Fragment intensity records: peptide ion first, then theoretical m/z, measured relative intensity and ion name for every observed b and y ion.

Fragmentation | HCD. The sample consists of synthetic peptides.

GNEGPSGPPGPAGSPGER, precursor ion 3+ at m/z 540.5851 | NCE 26
172.072 82 b(2)
175.119 87 y(1)
301.114 50 b(3)
358.136 24 b(4)
361.183 10 y(3)
385.693 37 y(8)^2
458.236 11 y(4)
511.257 100 y(11)^2
539.767 27 y(12)^2
542.221 16 b(6)
599.242 10 b(7)
602.289 31 y(6)
631.810 73 y(14)^2
660.321 89 y(15)^2
673.326 31 y(7)
770.379 13 y(8)
827.401 26 y(9)
850.369 31 b(10)
924.453 29 y(10)

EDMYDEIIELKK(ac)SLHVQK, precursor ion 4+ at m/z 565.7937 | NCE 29
147.113 9 y(1)
245.077 54 b(2)
275.171 8 y(2)
356.211 8 y(6)^2
374.240 9 y(3)
441.264 3 y(7)^2
455.614 9 y(11)^3
493.308 11 y(12)^3
505.311 11 y(8)^2
511.299 8 y(4)
561.853 22 y(9)^2
574.665 35 y(14)^3
624.383 3 y(5)
626.375 39 y(10)^2
629.019 34 y(15)^3
682.917 100 y(11)^2
711.415 10 y(6)
739.459 68 y(12)^2
803.980 38 y(13)^2
861.493 61 y(14)^2
881.520 12 y(7)
943.025 20 y(15)^2
1009.615 8 y(8)

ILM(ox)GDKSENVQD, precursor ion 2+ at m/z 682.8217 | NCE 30
134.045 8 y(1)
227.175 67 b(2)
262.103 100 y(2)
361.172 8 y(3)
374.211 26 b(3)
502.740 51 b(9)^2
546.259 11 b(5)
552.274 25 b(10)^2
626.280 6 y(11)^2
890.429 16 b(8)
991.433 38 y(9)
1004.472 68 b(9)
1103.540 77 b(10)
1138.468 39 y(10)

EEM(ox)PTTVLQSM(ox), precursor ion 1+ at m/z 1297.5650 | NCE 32
166.053 28 y(1)
253.085 89 y(2)
259.092 19 b(2)
381.144 32 y(3)
406.128 100 b(3)
494.228 44 y(4)
593.296 16 y(5)
604.228 7 b(5)
694.344 25 y(6)
705.276 16 b(6)
804.344 33 b(7)
892.444 30 y(8)
917.428 14 b(8)

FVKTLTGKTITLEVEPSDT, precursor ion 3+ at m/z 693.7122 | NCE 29
120.066 41 y(1)
235.092 29 y(2)
247.144 10 b(2)
322.124 8 y(3)
375.239 6 b(3)
419.177 100 y(4)
476.287 5 b(4)
488.795 2 b(9)^2
545.337 3 b(10)^2
548.220 7 y(5)
589.371 9 b(5)
595.861 6 b(11)^2
652.403 8 b(12)^2
690.419 10 b(6)
716.924 31 b(13)^2
747.440 3 b(7)
766.458 19 b(14)^2
802.425 3 y(15)^2
830.980 28 b(15)^2
875.535 4 b(8)
923.022 3 b(17)^2
980.536 7 b(18)^2
1089.667 5 b(10)
1190.714 4 b(11)
1303.798 4 b(12)
1432.841 3 b(13)
1660.952 3 b(15)

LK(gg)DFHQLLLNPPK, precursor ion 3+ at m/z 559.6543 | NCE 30
147.113 15 y(1)
171.113 5 y(3)^2
228.134 5 y(4)^2
244.166 22 y(2)
341.218 100 y(3)
356.229 5 b(2)
378.195 12 b(5)^2
442.225 40 b(6)^2
455.261 14 y(4)
471.256 13 b(3)
498.767 23 b(7)^2
530.319 13 y(9)^2
555.309 17 b(8)^2
568.345 24 y(5)
603.853 18 y(10)^2
611.851 14 b(9)^2
618.325 5 b(4)
661.367 40 y(11)^2
668.872 15 b(10)^2
681.429 32 y(6)
717.399 3 b(11)^2
755.383 31 b(5)
782.436 45 y(12)^2
794.513 32 y(7)
883.442 4 b(6)
922.572 13 y(8)
996.526 7 b(7)
1109.610 6 b(8)

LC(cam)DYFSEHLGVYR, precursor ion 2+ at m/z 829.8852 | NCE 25
175.119 19 y(1)
274.122 46 b(2)
338.182 32 y(2)
389.149 61 b(3)
437.251 8 y(3)
494.272 69 y(4)
552.212 19 b(4)
554.283 8 y(9)^2
607.356 37 y(5)
635.814 60 y(10)^2
693.328 41 y(11)^2
699.281 15 b(5)
744.415 50 y(6)
773.343 85 y(12)^2
873.458 33 y(7)
960.490 100 y(8)
1052.414 27 b(8)
1107.558 77 y(9)
1165.498 30 b(9)
1222.520 9 b(10)
1270.621 33 y(10)
1321.588 24 b(11)
1385.648 76 y(11)
1484.651 10 b(12)

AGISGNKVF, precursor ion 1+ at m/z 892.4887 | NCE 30
393.250 18 y(3)
500.246 16 b(6)
564.314 7 y(5)
628.341 42 b(7)
651.346 13 y(6)
727.410 100 b(8)

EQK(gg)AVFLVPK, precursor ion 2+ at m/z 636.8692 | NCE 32
147.113 8 y(1)
244.166 100 y(2)
258.108 4 b(2)
343.234 11 y(3)
456.318 3 y(4)
500.246 6 b(3)
508.319 3 y(8)^2
603.386 11 y(5)
670.352 2 b(5)
702.455 8 y(6)
773.492 14 y(7)
817.420 1 b(6)
930.504 3 b(7)
1015.630 6 y(8)
1029.573 2 b(8)

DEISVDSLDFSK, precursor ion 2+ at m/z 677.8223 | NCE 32
147.113 6 y(1)
234.145 9 y(2)
245.077 100 b(2)
358.161 13 b(3)
381.213 18 y(3)
445.193 8 b(4)
496.240 14 y(4)
609.324 5 y(5)
696.356 17 y(6)
746.320 2 b(7)
811.383 41 y(7)
910.452 25 y(8)
997.484 85 y(9)
1110.568 18 y(10)

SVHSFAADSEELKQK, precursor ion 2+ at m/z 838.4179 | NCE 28
147.113 2 y(1)
275.171 19 y(2)
324.167 63 b(3)
403.266 17 y(3)
411.199 34 b(4)
516.350 12 y(4)
558.267 12 b(5)
629.304 20 b(6)
645.393 5 y(5)
676.838 3 y(12)^2
700.341 10 b(7)
701.336 4 b(13)^2
745.368 100 y(13)^2
765.365 16 b(14)^2
815.368 14 b(8)
861.468 22 y(7)
976.495 15 y(8)
1031.443 3 b(10)
1047.532 23 y(9)
1118.569 27 y(10)
1160.485 9 b(11)
1265.637 19 y(11)
1273.570 12 b(12)
1352.669 38 y(12)

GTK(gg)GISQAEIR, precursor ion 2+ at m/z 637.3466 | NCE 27
159.076 1 b(2)
175.119 8 y(1)
288.203 12 y(2)
401.214 34 b(3)
417.246 7 y(3)
458.236 5 b(4)
488.283 10 y(4)
558.312 70 y(9)^2
571.320 21 b(5)
608.836 15 y(10)^2
616.341 11 y(5)
658.352 3 b(6)
703.373 69 y(6)
786.410 3 b(7)
816.457 17 y(7)
857.448 2 b(8)
873.479 100 y(8)
986.490 4 b(9)
1099.574 4 b(10)
1115.617 5 y(9)

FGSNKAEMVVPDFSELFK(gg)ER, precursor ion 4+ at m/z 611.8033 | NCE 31
175.119 8 y(1)
205.097 5 b(2)
304.162 13 y(2)
347.188 8 y(4)^2
367.677 2 b(7)^2
403.730 4 y(5)^2
406.172 2 b(4)
433.197 7 b(8)^2
461.230 7 y(10)^3
482.731 11 b(9)^2
494.253 2 y(11)^3
511.767 2 y(7)^2
532.266 4 b(10)^2
534.267 4 b(5)
546.299 29 y(3)
585.301 4 y(8)^2
605.304 4 b(6)
638.306 1 b(12)^2
642.815 2 y(9)^2
691.341 100 y(10)^2
693.368 56 y(4)
734.347 14 b(7)
740.875 15 y(11)^2
757.365 1 b(19)^3
790.409 2 y(12)^2
806.452 30 y(5)
865.387 35 b(8)
935.495 14 y(6)
964.456 37 b(9)
1022.527 17 y(7)
1063.524 20 b(10)
1169.595 10 y(8)
1284.622 6 y(9)
1381.675 5 y(10)

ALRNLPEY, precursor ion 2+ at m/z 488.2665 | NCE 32
182.081 49 y(1)
185.128 2 b(2)
228.140 1 b(4)^2
284.682 5 b(5)^2
311.124 3 y(2)
333.208 15 b(6)^2
341.230 8 b(3)
397.730 2 b(7)^2
408.177 20 y(3)
455.272 36 b(4)
568.357 100 b(5)
665.409 2 b(6)
791.405 8 y(6)
794.452 69 b(7)